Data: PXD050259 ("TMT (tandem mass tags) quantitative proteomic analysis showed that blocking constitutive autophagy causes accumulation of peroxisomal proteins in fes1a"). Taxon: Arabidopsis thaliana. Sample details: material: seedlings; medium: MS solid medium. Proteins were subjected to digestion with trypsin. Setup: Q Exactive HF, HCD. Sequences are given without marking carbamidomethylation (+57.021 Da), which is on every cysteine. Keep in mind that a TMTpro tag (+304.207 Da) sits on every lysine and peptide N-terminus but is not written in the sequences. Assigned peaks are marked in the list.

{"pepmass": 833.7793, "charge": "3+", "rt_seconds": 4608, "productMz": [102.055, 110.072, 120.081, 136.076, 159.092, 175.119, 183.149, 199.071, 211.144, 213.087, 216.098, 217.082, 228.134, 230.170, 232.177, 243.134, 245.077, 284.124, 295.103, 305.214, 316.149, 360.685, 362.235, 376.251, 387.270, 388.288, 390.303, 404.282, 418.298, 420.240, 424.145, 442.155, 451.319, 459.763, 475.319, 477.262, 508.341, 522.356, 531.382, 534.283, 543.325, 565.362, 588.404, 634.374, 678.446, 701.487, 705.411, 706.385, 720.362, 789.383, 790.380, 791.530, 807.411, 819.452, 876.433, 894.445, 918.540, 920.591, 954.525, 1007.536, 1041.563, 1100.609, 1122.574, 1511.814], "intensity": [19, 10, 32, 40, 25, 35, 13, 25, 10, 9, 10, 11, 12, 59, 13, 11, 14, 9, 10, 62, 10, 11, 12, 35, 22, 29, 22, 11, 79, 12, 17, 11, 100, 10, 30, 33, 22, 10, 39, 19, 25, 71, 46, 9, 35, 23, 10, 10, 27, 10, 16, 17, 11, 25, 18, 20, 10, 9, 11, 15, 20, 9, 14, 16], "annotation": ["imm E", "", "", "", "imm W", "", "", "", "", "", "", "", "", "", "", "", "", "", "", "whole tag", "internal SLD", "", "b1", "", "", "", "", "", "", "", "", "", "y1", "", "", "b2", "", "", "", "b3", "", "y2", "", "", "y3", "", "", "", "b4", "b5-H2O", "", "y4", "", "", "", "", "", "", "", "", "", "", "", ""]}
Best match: GN(deam)GWSSLDETNLELLNK, near certain
PTMs: deamidation on N2; Elemental formula: C97[13C]14H177N23[15N]4O37; Calculated mass: 2498.3150 Da; Backbone bonds with an ion: 8 of 16; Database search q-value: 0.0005; Neutral mass: 2498.316 Da